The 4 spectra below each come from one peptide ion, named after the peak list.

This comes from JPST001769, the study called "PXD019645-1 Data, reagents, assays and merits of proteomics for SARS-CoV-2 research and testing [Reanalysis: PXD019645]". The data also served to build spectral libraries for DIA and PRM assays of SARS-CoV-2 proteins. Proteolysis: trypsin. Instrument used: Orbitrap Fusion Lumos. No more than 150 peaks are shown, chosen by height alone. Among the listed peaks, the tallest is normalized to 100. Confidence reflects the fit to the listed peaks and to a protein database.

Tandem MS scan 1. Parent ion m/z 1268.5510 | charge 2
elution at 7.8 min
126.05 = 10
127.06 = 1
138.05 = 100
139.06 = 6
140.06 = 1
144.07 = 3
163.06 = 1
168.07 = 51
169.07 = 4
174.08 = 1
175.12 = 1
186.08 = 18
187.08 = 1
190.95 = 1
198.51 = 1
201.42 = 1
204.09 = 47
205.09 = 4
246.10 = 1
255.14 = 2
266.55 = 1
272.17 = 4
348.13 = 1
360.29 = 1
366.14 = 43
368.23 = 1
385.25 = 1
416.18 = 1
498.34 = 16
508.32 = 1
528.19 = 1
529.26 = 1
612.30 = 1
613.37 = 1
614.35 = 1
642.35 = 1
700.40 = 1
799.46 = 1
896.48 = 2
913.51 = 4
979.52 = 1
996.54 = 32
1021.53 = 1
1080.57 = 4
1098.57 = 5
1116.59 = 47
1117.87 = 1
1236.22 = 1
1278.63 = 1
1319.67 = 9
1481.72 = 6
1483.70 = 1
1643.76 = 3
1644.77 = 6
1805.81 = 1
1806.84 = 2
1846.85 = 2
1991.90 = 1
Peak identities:
y2	272.17
y3	385.25
y4	498.34
y2-NH3	255.14
HexNAc fragment oxonium	138.05
HexNAc fragment oxonium	144.07
HexNAc-2H2O oxonium	168.07
HexNAc-H2O oxonium	186.08
HexNAc oxonium	204.09
HexHexNAc oxonium	366.14
Hex2HexNAc oxonium	528.19
Y0	913.51
Y1	1116.59
Y2	1319.67
Y3	1481.72
Y4	1643.76
Y5	1805.81
HexNAc fragment oxonium M+1	139.06
HexNAc fragment oxonium M+2	140.06
HexNAc-2H2O oxonium M+1	169.07
HexNAc-H2O oxonium M+1	187.08
HexNAc oxonium M+1	205.09
Y4 M+1	1644.77
Top hit: N(HexNAc4Hex5)VSDIIPR, highly likely

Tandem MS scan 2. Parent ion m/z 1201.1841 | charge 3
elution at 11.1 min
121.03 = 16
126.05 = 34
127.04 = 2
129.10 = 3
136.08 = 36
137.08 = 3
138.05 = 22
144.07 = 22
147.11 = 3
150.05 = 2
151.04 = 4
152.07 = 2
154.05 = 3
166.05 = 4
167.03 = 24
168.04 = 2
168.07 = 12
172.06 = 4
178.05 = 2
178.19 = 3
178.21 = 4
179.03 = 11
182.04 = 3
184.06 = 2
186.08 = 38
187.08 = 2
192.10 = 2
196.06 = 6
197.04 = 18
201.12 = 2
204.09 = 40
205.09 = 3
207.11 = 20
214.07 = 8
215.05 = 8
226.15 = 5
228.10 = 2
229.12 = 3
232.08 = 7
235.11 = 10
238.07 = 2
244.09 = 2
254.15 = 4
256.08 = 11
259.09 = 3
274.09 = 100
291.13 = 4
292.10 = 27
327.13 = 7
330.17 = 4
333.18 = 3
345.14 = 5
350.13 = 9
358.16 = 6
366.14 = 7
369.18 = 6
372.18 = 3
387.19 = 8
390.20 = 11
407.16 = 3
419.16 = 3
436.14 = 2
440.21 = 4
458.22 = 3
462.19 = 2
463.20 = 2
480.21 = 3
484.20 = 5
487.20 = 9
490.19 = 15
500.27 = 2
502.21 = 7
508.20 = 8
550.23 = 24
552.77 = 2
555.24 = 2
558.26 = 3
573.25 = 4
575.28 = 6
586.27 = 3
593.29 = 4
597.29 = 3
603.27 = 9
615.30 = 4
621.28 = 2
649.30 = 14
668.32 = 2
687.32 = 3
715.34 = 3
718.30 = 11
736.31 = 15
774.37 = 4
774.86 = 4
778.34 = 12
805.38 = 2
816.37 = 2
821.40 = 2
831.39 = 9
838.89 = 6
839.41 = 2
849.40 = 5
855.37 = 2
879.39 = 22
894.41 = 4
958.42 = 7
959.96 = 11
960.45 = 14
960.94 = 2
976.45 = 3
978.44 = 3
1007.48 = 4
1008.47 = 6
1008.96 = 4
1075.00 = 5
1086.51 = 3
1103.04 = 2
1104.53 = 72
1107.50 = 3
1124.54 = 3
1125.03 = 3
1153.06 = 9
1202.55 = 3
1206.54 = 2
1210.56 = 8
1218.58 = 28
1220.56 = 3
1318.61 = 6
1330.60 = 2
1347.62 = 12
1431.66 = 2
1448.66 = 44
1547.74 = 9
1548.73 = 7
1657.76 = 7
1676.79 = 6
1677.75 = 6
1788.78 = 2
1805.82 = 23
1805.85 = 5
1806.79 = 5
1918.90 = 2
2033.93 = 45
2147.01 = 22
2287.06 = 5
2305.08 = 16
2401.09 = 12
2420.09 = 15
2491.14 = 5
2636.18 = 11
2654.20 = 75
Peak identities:
y1	147.11
y4	390.20
y5	550.23
y6	649.30
y7	778.34
y8	879.39
y9	1007.48
y10	1104.53
y11	1218.58
y12	1347.62
y13	1448.66
y14	1547.74
y14^2	774.37
y15	1676.79
y15^2	838.89
y16	1805.82
y17^2	959.96
y18	2033.93
y19	2147.01
y21	2305.08
y22^2	1210.56
y23	2491.14
b2	235.11
b3	350.13
b5	508.20
b7	736.31
b8	849.40
b9	978.44
y1-H2O	129.10
y16-H2O^2	894.41
y18-H2O^2	1008.47
y18-NH3^2	1008.96
y21-H2O	2287.06
b5-H2O	490.19
b6-H2O	603.27
b7-H2O	718.30
b8-H2O	831.39
a2	207.11
a5	480.21
HexNAc fragment oxonium	138.05
HexNAc fragment oxonium	144.07
HexNAc-2H2O oxonium	168.07
HexNAc-H2O oxonium	186.08
HexNAc oxonium	204.09
NeuAc-H2O oxonium	274.09
NeuAc oxonium	292.10
HexHexNAc oxonium	366.14
Y0	2654.20
internal VT	201.12
internal PK	226.15
internal ID	229.12
internal EN	244.09
internal EE	259.09
internal TEN-H2O	327.13
internal TID	330.17
internal TEN	345.14
internal DIE	358.16
internal DGTI	387.19
internal DIEE	487.20
immonium Y	136.08
immonium Y M+1	137.08
HexNAc-H2O oxonium M+1	187.08
HexNAc oxonium M+1	205.09
y14^2 M+1	774.86
Top hit: YADGTIDIEEVTENPKTEVC(cam)GGEK with O-linked sugar of composition HexNAc1Hex1NeuAc2 (+947.323 Da) (unlocalised), highly likely

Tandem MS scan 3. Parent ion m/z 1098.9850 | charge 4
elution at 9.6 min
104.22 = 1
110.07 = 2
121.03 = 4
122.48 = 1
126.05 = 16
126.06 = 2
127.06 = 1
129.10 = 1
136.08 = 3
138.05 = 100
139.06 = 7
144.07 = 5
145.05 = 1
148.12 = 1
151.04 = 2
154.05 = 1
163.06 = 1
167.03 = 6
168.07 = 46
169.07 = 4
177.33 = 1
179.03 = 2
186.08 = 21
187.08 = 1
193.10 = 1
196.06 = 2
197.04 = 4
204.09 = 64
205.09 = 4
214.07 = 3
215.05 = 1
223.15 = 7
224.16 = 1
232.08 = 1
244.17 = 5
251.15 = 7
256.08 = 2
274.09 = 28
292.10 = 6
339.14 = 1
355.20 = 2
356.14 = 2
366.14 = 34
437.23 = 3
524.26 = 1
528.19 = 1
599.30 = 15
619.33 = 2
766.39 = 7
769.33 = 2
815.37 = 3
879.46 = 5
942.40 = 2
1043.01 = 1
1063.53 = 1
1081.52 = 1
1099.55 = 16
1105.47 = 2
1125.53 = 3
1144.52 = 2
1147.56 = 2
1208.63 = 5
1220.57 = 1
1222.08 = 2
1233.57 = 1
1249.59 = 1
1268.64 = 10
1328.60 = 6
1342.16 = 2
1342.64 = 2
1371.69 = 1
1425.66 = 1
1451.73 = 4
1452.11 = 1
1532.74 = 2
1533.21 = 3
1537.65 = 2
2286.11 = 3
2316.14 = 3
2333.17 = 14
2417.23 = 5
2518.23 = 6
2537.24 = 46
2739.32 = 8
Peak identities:
y2	244.17
y5	599.30
y7	815.37
y10	1125.53
b2	251.15
b3	437.23
b4	524.26
b6	766.39
b7	879.46
b10	1208.63
y1-H2O	129.10
y3-H2O	355.20
b5-H2O	619.33
b9-NH3	1063.53
a2	223.15
HexNAc fragment oxonium	138.05
HexNAc fragment oxonium	144.07
HexNAc-2H2O oxonium	168.07
HexNAc-H2O oxonium	186.08
HexNAc oxonium	204.09
NeuAc-H2O oxonium	274.09
NeuAc oxonium	292.10
HexHexNAc oxonium	366.14
Hex2HexNAc oxonium	528.19
Y1^2	1268.64
Y0	2333.17
Y2	2739.32
internal EPE	356.14
immonium H	110.07
HexNAc fragment oxonium M+1	139.06
HexNAc-2H2O oxonium M+1	169.07
HexNAc-H2O oxonium M+1	187.08
HexNAc oxonium M+1	205.09
a2 M+1	224.16
Top hit: HIWSLEISNKPNVSEPEEPK, glycosylated (about 2060 Da of glycan, composition uncertain), highly likely

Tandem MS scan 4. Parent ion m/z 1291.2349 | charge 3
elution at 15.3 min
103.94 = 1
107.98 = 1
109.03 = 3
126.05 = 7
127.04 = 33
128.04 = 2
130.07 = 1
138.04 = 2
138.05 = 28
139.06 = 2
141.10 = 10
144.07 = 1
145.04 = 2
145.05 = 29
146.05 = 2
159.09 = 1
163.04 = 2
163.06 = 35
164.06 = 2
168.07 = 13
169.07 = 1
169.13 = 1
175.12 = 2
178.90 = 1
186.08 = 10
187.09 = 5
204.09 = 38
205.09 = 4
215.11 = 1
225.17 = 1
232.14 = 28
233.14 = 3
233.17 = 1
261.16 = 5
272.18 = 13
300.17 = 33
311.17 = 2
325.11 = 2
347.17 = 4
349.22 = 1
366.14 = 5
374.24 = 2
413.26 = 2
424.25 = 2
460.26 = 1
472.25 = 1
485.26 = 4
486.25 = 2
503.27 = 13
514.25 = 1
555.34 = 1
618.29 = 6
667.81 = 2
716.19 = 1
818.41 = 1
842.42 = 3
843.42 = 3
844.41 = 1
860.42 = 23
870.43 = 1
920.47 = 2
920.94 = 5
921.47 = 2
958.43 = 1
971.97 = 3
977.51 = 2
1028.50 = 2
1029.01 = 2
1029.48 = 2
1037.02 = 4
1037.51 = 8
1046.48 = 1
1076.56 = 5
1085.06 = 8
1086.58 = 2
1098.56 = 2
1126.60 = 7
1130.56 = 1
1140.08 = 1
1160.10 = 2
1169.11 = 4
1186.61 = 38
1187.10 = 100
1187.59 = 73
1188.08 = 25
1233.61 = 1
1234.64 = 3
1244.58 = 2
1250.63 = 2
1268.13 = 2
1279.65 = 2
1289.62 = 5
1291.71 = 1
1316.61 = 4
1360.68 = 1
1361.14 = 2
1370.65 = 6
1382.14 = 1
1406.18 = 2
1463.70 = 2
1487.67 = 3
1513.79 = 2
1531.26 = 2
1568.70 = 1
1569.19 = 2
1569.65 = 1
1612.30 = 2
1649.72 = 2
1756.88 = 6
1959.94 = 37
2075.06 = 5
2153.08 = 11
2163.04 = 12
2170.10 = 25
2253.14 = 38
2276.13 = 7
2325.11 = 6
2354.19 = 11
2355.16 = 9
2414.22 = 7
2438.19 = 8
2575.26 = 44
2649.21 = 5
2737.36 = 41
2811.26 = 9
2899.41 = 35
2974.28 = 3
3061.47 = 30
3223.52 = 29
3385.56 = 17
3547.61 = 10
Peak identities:
y1	175.12
y2	232.14
y3	347.17
y4	503.27
y5	618.29
y7	860.42
y9	1046.48
y15	1756.88
y17^2	1028.50
b2	300.17
b3	413.26
y4-H2O	485.26
y7-H2O	842.42
y8-NH3	958.43
y9-NH3	1029.48
y11-NH3	1316.61
y15-NH3^2	870.43
a2	272.18
HexNAc fragment oxonium	138.05
HexNAc-2H2O oxonium	168.07
HexNAc-H2O oxonium	186.08
HexNAc oxonium	204.09
HexHexNAc oxonium	366.14
Y0^2	1085.06
Y1^2	1186.61
Y2	2575.26
Y3	2737.36
Y4	2899.41
Y5	3061.47
internal PVN	311.17
internal LPVN	424.25
internal LTWA	472.25
immonium W	159.09
HexNAc fragment oxonium M+1	139.06
HexNAc-2H2O oxonium M+1	169.07
HexNAc oxonium M+1	205.09
y2 M+1	233.14
y7-H2O M+1	843.42
Top hit: LWLPVN(HexNAc2Hex8)LTWADLEDRDGR, highly likely